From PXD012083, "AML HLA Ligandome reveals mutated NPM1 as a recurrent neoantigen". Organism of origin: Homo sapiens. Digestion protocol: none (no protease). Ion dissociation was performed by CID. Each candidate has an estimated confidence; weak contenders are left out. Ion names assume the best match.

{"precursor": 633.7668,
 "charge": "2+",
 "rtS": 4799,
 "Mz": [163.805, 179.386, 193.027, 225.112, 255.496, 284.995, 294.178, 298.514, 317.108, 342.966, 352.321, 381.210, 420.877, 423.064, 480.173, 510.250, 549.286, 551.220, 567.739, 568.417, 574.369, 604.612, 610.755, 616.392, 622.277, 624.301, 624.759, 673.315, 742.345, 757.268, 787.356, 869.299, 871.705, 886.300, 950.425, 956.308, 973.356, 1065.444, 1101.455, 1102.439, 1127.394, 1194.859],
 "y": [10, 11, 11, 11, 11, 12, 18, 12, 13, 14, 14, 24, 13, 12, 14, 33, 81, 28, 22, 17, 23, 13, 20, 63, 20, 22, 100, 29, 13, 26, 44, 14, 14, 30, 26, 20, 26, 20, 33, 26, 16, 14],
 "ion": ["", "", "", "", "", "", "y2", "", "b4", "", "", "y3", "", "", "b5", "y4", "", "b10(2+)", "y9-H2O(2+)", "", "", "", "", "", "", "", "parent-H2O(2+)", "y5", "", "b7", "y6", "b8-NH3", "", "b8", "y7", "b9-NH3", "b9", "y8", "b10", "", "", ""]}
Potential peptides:
  GGSDYNYESKF - 0.99
Modifications: none
Formula: C56H75N13O21
Error: -0.8 ppm
Share of listed intensity explained: 52%
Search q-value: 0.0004
Taxon: Homo sapiens
Order not shown by the fragments: G1-S3